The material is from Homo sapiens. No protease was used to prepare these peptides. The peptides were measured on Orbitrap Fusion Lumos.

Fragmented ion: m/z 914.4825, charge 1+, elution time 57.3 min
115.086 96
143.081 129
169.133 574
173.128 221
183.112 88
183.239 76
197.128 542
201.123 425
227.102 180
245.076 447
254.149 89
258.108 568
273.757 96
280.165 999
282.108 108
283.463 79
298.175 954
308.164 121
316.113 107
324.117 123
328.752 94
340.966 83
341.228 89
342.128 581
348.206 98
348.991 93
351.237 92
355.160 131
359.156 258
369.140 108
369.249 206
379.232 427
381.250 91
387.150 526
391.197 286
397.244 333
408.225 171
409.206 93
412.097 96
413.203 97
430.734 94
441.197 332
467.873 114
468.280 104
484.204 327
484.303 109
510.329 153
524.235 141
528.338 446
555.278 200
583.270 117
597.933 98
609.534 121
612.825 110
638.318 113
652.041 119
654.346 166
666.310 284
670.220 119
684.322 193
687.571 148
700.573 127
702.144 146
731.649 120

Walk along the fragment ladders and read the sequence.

The neutral mass of the precursor (m/z 914.4825, 1+) is 913.475 Da.

b series, N-terminal end first, starting from the mass of a proton (1.007):
b2 143.081: +142.074 = tentatively A + A
b3 258.108: +115.027 = D
b4 387.150: +129.042 = E
b5 484.204: +97.054 = P
b6 583.270: +99.066 = V
b7 684.322: +101.052 = T
Spacing between the final b ion and MH+ minus water: 212.15 = a gap that fits L/I + V (order open)

So far the sequence reads [142.074 Da]DEPVT[212.15 Da], with masses in place of the unread parts.

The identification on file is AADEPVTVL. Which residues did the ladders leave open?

142.074 Da is AA, whose residues add up to 142.074.
212.15 Da is VL, whose residues add up to 212.152.
Its calculated mass is 913.476 Da, and the precursor gives 913.475.

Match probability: 0.99
Labelled peaks: 115.086 a2, 143.081 b2, 258.108 b3, 280.165 int(PVT-H2O), 298.175 int(PVT), 316.113 int(ADE), 324.117 int(DEP-H2O), 342.128 int(DEP), 359.156 a4, 369.140 b4-H2O, 387.150 b4, 397.244 int(PVTV), 441.197 int(DEPV), 484.204 b5, 510.329 y5-H2O, 528.338 y5, 555.278 a6, 583.270 b6, 666.310 b7-H2O, 684.322 b7